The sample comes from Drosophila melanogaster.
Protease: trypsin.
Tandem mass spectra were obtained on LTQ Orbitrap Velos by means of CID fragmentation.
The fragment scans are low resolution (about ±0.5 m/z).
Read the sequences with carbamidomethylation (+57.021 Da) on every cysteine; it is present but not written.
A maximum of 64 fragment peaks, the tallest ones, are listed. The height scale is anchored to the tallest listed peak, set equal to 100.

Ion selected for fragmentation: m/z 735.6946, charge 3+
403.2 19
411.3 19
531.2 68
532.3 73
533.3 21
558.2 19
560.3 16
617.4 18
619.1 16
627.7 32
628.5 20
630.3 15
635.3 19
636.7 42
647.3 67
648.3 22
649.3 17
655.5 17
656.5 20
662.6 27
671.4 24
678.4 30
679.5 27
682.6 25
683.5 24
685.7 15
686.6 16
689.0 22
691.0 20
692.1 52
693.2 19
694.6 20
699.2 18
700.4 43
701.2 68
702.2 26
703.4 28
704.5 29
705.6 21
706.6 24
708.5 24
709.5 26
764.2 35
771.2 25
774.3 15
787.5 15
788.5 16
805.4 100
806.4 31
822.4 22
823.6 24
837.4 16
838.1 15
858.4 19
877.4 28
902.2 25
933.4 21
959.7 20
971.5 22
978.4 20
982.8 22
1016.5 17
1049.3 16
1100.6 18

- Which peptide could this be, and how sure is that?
  STTAQQKLLEATQSADENNR, 0.99

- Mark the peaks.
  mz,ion
403.2,y_3
532.3,y_4
647.3,y_5
805.4,y_7
933.4,y_8
617.4,b_6
858.4,b_8
971.5,b_9
1100.6,b_10
636.7,b_12++
701.2,b_13++
837.4,b_16++
902.2,b_17++
630.3,y_5-NH3
692.1,b_13-H2O++
1016.5,y_9-H2O or b_19++
533.3,y_4 M+1
648.3,y_5 M+1
806.4,y_7 M+1